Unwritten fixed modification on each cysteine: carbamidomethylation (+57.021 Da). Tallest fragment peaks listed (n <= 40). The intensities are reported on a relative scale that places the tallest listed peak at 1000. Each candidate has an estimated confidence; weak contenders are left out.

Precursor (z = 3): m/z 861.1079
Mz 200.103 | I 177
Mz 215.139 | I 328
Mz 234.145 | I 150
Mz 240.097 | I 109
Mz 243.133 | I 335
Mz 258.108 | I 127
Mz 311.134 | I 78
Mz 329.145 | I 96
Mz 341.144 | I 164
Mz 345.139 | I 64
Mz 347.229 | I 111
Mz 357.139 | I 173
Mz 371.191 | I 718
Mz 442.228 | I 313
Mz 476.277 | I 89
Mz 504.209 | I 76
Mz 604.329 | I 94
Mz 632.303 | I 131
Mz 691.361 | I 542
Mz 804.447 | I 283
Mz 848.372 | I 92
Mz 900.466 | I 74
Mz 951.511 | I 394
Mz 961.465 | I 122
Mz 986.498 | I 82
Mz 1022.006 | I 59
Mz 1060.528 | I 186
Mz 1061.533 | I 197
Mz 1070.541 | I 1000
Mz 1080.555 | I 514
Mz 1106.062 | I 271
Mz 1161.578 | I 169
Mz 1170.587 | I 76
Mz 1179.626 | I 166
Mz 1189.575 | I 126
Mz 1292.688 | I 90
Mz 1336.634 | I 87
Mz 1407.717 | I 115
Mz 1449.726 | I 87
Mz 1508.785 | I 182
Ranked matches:
* IEQAPAGDYKTDLVEFISQELSK 99%
PTMs: none
Formula: C115H181N27O40
Matched intensity: 87%
Bond coverage: 17 of 22
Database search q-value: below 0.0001
Protein match: Electron transfer flavoprotein subunit alpha (A0A7M7ISG8)
Location: 188-210
Precursor neutral mass: 2580.302 Da
Order taken from the database: I1-E2, G7-D8, Y9-K10, D12-L13, S22-K23
Labelled peaks: [(200.103, "int. QA"), (215.139, "a2"), (234.145, "y2"), (240.097, "int. EQ-H2O"), (243.133, "b2"), (258.108, "int. EQ"), (311.134, "int. EQA-H2O"), (329.145, "int. EQA"), (341.144, "int. PAGD"), (345.139, "int. SQE"), (347.229, "y3"), (371.191, "b3"), (442.228, "b4"), (476.277, "y4"), (504.209, "int. PAGDY"), (604.329, "y5"), (632.303, "int. PAGDYK"), (691.361, "y6"), (804.447, "y7"), (900.466, "y15++"), (951.511, "y8"), (986.498, "y17++"), (1022.006, "y18++"), (1061.533, "y19-H2O++"), (1070.541, "y19++"), (1080.555, "y9"), (1106.062, "y20++"), (1161.578, "y21-NH3++"), (1179.626, "y10"), (1407.717, "y12"), (1508.785, "y13")]

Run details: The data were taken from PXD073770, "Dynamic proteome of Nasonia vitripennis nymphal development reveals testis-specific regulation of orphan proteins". Taxonomy: Nasonia vitripennis. Proteolysis was carried out with trypsin. The mass spectrometer used for acquisition was Q Exactive HF.